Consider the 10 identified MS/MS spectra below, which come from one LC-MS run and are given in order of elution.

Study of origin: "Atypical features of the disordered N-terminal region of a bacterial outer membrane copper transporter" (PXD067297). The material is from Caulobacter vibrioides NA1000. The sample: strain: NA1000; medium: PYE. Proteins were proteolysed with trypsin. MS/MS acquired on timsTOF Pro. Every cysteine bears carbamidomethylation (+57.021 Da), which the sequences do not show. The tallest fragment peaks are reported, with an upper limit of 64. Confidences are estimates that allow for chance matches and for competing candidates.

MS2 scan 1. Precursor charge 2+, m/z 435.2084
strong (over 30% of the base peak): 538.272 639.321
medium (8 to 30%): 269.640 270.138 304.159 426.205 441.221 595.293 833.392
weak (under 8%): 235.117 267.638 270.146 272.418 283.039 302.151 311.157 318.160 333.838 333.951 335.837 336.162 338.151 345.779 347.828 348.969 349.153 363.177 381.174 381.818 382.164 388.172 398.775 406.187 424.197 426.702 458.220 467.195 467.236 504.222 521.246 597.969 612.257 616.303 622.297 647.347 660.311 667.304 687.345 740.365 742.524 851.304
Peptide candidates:
1. ETTPHER, 99%
Matched intensity: 61% | Source protein: OsmC-related redox protein (CCNA_03093, A0A0H3CDX4)
Matched peaks:
| m/z | ion |
|---|---|
| 538.272 | y4 |
| 639.321 | y5 |
| 441.221 | y3 |
| 269.640 | y4++ |
| 304.159 | y2 |
| 426.205 | precursor-H2O++ |
| 740.365 | y6 |
| 424.197 | y3-NH3 |
| 426.702 | precursor-NH3++ |
| 311.157 | y5-H2O++ |
| 521.246 | y4-NH3 |
| 235.117 | internal PH |
| 622.297 | y5-NH3 |

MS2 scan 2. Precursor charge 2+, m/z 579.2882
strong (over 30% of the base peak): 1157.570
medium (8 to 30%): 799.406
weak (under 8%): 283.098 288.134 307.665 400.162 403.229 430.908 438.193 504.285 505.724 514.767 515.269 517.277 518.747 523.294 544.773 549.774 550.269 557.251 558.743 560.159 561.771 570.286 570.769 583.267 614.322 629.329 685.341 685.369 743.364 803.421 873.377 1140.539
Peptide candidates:
1. EGWREPVER, 90%
Matched intensity: 63% | Source protein: Glycosyltransferase involved in cell wall biogenesis (CCNA_01392, A0A0H3C6E9)
Matched peaks:
| m/z | ion |
|---|---|
| 1157.570 | precursor |
| 570.286 | precursor-H2O++ |
| 570.769 | precursor-NH3++ |
| 629.329 | y5 |
| 514.767 | y8++ |
| 403.229 | y3 |

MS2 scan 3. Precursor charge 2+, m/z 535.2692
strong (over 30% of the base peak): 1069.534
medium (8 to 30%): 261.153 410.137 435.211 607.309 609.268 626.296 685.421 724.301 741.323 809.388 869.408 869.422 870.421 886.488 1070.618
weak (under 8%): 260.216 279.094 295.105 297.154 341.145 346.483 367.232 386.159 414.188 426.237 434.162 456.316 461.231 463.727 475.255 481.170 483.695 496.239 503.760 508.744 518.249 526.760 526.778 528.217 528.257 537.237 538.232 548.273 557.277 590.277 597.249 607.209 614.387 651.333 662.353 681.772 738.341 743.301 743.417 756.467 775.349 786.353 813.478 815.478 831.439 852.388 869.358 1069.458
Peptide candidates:
1. SLKDYMANK, 99%
Matched intensity: 54% | Source protein: TonB-dependent receptor (CCNA_01021, A0A0H3C6A4)
Matched peaks:
| m/z | ion |
|---|---|
| 1069.534 | precursor |
| 741.323 | y6 |
| 869.422 | y7 |
| 609.268 | y5-NH3 |
| 435.211 | y7++ |
| 261.153 | y2 |
| 626.296 | y5 |
| 809.388 | b7 |
| 410.137 | internal DYM |
| 724.301 | y6-NH3 |
| 607.309 | b5 |
| 538.232 | internal KDYM |
| 852.388 | y7-NH3 |
| 738.341 | b6 |
| 426.237 | b4-H2O |
| 526.760 | precursor-NH3++ |
| 590.277 | b5-NH3 |
Probably mixed in: GAEGAAGTPVIK (2+, m/z 535.80): y4 456.316, y6 614.387, y7 685.421, y9 813.478

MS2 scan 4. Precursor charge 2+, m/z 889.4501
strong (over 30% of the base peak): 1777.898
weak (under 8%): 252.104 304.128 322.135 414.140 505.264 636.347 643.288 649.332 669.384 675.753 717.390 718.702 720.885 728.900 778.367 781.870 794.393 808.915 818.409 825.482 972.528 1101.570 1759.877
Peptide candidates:
1. YSAANGIEEKPISAEAK, 90%
Matched intensity: 84% | Source protein: Transcriptional regulatory protein FlbD (flbD, P17899)
Matched peaks:
| m/z | ion |
|---|---|
| 1777.898 | precursor |
| 636.347 | y12++ |
| 322.135 | b3 |
| 1101.570 | y10 |
| 304.128 | b3-H2O |
| 972.528 | y9 |
| 825.482 | y8-H2O |
| 505.264 | y5 |
| 728.900 | y14++ |

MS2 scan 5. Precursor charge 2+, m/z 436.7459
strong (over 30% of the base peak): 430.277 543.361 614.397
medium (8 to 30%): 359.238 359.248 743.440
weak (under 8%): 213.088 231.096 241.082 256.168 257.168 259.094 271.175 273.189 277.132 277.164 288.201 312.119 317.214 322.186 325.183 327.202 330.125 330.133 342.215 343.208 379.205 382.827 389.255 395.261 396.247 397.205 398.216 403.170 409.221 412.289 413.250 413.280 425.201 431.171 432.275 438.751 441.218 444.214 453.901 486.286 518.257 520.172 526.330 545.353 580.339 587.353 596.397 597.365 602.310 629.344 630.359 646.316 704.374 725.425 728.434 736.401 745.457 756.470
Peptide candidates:
1. EEALAAIR, 99%
Matched intensity: 73% | Source protein: Fumarylacetoacetase superfamily protein (CCNA_02614, A0A0H3CB03)
Matched peaks:
| m/z | ion |
|---|---|
| 430.277 | y4 |
| 614.397 | y6 |
| 543.361 | y5 |
| 359.238 | y3 |
| 743.440 | y7 |
| 231.096 | a2 |
| 413.250 | y4-NH3 |
| 425.201 | b4-H2O |
| 342.215 | y3-NH3 |
| 271.175 | y2-NH3 |
| 725.425 | y7-H2O |
| 241.082 | b2-H2O |
| 312.119 | b3-H2O |
| 259.094 | b2 |
| 327.202 | internal ALAA |
| 526.330 | y5-NH3 |
| 288.201 | y2 |
| 330.133 | b3 |
| 597.365 | y6-NH3 |

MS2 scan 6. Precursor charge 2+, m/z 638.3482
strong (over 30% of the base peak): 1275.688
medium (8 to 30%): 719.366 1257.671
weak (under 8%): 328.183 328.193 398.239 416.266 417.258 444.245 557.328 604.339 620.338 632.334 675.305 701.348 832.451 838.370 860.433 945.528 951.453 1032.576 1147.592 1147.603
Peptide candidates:
1. KDSILSTDAGLR, 99%
Matched intensity: 78% | Source protein: TonB-dependent receptor (CCNA_03023, A0A0H3CAJ6)
Matched peaks:
| m/z | ion |
|---|---|
| 1275.688 | precursor |
| 719.366 | y7 |
| 832.451 | y8 |
| 1147.592 | y11 |
| 860.433 | b8 |
| 632.334 | y6 |
| 945.528 | y9 |
| 557.328 | b5 |
| 444.245 | b4 |
| 328.193 | y3-NH3 |

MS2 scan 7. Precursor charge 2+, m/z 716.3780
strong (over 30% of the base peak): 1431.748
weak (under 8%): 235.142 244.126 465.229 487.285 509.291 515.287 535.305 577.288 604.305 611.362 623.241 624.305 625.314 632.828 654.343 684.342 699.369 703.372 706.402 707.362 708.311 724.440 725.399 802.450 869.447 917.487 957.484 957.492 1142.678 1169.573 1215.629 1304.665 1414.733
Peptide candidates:
1. KDTGIDVVEWAAK, 90%
Matched intensity: 73% | Source protein: Imidazole glycerol phosphate synthase subunit HisF (hisF, B8GW15)
Matched peaks:
| m/z | ion |
|---|---|
| 1431.748 | precursor |
| 244.126 | b2 |
| 604.305 | y5 |
| 703.372 | y6 |
| 917.487 | y8 |
| 515.287 | b5 |
| 802.450 | y7 |
| 707.362 | precursor-H2O++ |
| 957.492 | b9 |

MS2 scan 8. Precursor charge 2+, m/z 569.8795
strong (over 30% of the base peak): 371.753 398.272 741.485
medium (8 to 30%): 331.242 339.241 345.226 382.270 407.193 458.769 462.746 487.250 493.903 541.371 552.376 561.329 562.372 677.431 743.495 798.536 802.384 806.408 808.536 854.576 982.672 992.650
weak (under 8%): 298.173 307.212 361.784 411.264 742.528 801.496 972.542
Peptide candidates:
1. GVKLPVTLLAK, 99%
Matched intensity: 50% | Source protein: CDP-diacylglycerol--glycerol-3-phosphate 3-phosphatidyltransferase (CCNA_03002, A0A0H3CAH8)
Matched peaks:
| m/z | ion |
|---|---|
| 741.485 | y7 |
| 398.272 | b4 |
| 982.672 | y9 |
| 677.431 | b7-H2O |
| 854.576 | y8 |
| 339.241 | internal KLP |
| 808.536 | b8 |
| 541.371 | y10++ |
| 992.650 | b10 |

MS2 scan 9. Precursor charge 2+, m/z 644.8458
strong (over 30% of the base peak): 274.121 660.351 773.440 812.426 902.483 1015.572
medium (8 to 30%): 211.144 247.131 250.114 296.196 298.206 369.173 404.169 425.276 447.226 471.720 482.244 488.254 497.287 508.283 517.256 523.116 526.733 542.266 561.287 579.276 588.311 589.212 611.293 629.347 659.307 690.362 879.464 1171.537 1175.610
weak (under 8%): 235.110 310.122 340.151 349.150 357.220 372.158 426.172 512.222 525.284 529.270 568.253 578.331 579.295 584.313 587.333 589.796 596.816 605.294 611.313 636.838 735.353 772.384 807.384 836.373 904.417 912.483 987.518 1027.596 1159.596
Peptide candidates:
1. LCLELVEDAVK, 99%
Matched intensity: 47% | Source protein: Glutathionylspermidine synthase family (CCNA_02446, A0A0H3CAN6)
Matched peaks:
| m/z | ion |
|---|---|
| 1015.572 | y9 |
| 274.121 | b2 |
| 773.440 | y7 |
| 660.351 | y6 |
| 902.483 | y8 |
| 561.287 | y5 |
| 588.311 | y10++ |
| 508.283 | y9++ |
| 1175.610 | y10 |
| 579.295 | y10-H2O++ |
| 611.313 | b5-H2O |

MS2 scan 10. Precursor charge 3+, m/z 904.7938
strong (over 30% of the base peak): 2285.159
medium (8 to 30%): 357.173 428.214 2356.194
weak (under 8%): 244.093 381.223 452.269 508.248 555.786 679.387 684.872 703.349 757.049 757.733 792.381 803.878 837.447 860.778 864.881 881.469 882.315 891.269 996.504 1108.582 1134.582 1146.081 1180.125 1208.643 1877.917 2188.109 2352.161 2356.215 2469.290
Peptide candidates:
1. DQIAPPTINLDNPDVEVAMNLAPHK, 90%
Matched intensity: 81% | Source protein: 3-oxoacyl-[acyl-carrier-protein] synthase 2 (CCNA_01750, A0A0H3CA77)
Matched peaks:
| m/z | ion |
|---|---|
| 2285.159 | y21 |
| 357.173 | b3 |
| 2356.194 | y22 |
| 428.214 | b4 |
| 2469.290 | y23 |
| 244.093 | b2 |
| 2188.109 | y20 |
| 881.469 | y8 |
| 381.223 | y3 |
| 679.387 | y6 |
| 1208.643 | y11 |